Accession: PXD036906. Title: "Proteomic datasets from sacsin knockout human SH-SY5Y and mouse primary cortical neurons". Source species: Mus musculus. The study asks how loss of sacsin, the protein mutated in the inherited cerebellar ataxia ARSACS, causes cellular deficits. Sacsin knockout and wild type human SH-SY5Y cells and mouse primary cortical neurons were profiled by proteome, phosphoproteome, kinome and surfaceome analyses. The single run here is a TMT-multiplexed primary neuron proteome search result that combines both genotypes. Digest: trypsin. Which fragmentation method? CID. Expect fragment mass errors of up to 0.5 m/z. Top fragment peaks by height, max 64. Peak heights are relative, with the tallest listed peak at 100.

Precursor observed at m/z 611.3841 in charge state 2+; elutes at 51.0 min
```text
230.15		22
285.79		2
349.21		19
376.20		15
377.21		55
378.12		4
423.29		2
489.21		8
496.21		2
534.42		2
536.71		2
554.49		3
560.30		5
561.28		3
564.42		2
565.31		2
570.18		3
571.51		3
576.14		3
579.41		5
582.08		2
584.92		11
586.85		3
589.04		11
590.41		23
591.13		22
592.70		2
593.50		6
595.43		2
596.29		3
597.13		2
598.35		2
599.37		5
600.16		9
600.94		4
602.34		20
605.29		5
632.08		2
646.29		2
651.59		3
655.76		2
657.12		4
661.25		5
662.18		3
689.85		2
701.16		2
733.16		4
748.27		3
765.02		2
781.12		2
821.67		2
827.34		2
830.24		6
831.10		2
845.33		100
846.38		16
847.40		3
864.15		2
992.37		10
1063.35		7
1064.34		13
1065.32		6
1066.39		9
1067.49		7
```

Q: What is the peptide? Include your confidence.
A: (+229.16)-FPSTAIK(+229.16) - secure

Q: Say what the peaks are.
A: a1 = 349.21, y1 = 376.20, b1 = 377.21, b1 isotope = 378.12, y2 = 489.21, y3 = 560.30, precursor-H2O^2 = 602.34, y4 = 661.25, b5 = 733.16, y5 = 748.27, y6 = 845.33

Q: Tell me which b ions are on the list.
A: b1 and b5.

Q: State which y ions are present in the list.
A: y1, y2, y3, y4, y5 and y6.

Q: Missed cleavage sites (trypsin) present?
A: No, none.